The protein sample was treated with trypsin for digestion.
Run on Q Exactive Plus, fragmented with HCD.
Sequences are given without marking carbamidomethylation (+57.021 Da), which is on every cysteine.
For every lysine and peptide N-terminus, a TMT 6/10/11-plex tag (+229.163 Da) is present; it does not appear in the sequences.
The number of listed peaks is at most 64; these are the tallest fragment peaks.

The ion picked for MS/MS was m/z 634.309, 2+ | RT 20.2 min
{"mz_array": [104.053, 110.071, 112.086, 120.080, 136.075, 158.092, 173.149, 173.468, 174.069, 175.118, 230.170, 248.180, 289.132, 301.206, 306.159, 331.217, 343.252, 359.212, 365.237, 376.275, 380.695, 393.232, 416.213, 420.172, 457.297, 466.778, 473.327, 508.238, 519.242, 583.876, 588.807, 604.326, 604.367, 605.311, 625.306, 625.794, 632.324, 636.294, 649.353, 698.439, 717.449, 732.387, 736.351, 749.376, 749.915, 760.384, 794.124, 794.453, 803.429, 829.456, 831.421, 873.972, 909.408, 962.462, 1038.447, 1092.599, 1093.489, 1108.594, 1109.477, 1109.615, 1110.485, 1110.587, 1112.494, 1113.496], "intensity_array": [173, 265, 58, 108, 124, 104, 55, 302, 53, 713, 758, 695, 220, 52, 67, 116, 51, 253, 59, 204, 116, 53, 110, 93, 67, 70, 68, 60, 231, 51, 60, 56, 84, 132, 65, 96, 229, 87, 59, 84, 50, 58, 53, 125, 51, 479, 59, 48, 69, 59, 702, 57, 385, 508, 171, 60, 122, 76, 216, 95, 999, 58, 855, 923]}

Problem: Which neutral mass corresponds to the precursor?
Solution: 1266.603 Da, which is the difference m/z − 1.00728 multiplied by 2.

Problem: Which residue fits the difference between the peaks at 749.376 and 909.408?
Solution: Here the gap is 160.032, a match for cysteine (C) with carbamidomethylation with its residue mass of 160.031.

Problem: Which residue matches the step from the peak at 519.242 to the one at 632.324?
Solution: The step is 113.082; leucine or isoleucine (L/I) has residue mass 113.084 and matches it.

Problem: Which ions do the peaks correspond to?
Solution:
| m/z | ion |
|---|---|
| 175.118 | y1 |
| 306.159 | y2 |
| 508.238 | y4 |
| 636.294 | y5 |
| 749.376 | y6 |
| 909.408 | y7 |
| 359.212 | b1 |
| 519.242 | b2 |
| 632.324 | b3 |
| 760.384 | b4 |
| 831.421 | b5 |
| 962.462 | b6 |
| 158.092 | y1-NH3 |
| 289.132 | y2-NH3 |
| 420.172 | y3-NH3 |
| 331.217 | a1 |
| 604.326 | a3 |
| 732.387 | a4 |
| 803.429 | a5 |
| 625.306 | precursor-H2O++ |
| 625.794 | precursor-NH3++ |
| 104.053 | imm. M |
| 112.086 | imm. R-NH3 |
| 230.170 | intact tag |

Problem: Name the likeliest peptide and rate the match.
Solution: ECLQAMMR, probability 99%

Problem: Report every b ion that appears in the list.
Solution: b1, b2, b3, b4, b5 and b6.

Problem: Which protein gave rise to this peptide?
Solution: Putative ras guanyl-nucleotide exchange factor (CTHT_0002130, G0RZ91, Chaetomium thermophilum), residues 433 to 440.

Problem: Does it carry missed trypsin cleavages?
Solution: There are none.